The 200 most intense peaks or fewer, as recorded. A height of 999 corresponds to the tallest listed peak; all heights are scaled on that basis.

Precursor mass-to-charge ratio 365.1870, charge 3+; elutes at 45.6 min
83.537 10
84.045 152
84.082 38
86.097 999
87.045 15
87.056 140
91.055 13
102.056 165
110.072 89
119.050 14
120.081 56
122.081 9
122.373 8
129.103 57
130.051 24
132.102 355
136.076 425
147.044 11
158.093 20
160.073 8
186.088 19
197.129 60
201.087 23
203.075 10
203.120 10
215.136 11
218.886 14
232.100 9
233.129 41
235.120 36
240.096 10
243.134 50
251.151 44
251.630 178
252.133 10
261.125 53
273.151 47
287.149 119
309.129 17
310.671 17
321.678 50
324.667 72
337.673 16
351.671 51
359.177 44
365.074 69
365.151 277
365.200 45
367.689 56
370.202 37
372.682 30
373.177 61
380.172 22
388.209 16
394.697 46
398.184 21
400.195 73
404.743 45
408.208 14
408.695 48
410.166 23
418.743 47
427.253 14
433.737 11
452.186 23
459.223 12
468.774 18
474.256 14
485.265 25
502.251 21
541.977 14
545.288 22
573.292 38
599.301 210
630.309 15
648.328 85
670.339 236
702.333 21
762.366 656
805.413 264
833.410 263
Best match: YPHLHNAEL, probability 98%
PTMs: none
Formula: C50H72N14O14
Theoretical neutral mass: 1092.5352 Da
Error: +3.6 ppm
Share of listed intensity explained: 64%
Backbone bonds with an ion: 6 of 8
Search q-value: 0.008
Residues whose order the peaks leave open: Y1-P2, L4-H5
Annotation: 84.045 [Imm-E-H2O]; 86.097 [Imm-L/I]; 87.056 [Imm-N]; 102.056 [Imm-E]; 110.072 [Imm-H]; 132.102 [y1]; 136.076 [Imm-Y]; 158.093 [internal NA-CO]; 186.088 [internal NA]; 201.087 [internal AE]; 233.129 [a2]; 235.120 [internal PH]; 243.134 [y2-H2O]; 251.151 [internal HL]; 261.125 [b2]; 324.667 [b5++]; 372.682 [b6-H2O++]; 373.177 [b6-NH3++]; 380.172 [b3-H2O]; 388.209 [internal HLH]; 398.184 [b3]; 408.695 [b7-NH3++]; 485.265 [internal PHLH]; 502.251 [internal HLHN]; 648.328 [b5]; 762.366 [b6]; 805.413 [a7]; 833.410 [b7]

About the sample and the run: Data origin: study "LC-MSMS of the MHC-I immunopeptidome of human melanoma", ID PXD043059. The sample originates from Homo sapiens. Sample conditions: extract: MHC class I immunoprecipitated peptides. Digestion: none; peptides measured without protease treatment. Run on orbitrap.